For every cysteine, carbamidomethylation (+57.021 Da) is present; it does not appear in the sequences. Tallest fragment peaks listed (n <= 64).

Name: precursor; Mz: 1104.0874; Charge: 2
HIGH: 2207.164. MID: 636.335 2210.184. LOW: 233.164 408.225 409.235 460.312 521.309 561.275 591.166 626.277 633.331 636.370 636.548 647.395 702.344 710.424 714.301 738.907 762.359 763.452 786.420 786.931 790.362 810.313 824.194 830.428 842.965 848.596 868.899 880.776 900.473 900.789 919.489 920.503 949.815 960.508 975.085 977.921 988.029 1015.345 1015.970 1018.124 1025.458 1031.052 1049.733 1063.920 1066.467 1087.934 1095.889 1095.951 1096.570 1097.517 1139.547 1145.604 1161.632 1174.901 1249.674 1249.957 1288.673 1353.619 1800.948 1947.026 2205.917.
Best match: FIFIDPSVLQSAQDWLISK (confidence 90%)
Modified residues: none | Calculated monoisotopic mass: 2206.1674 Da | Explained intensity: 54% | Backbone bonds with an ion: 7 of 18 | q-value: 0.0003 | Stretches of unproven order: F1-I2, P6-V8, L9-S11, A12-W15, L16-K19
Peak labels: 460.312 = y4, 960.508 = y8, 1288.673 = y11, 786.420 = y14²⁺, 900.473 = y16²⁺, 1947.026 = y17, 408.225 = b3, 521.309 = b4, 636.335 = b5, 919.489 = b8, 233.164 = a2, 2207.164 = precursor

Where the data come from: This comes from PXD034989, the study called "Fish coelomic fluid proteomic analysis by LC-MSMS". The proteins had been digested by trypsin. MS used: timsTOF Pro.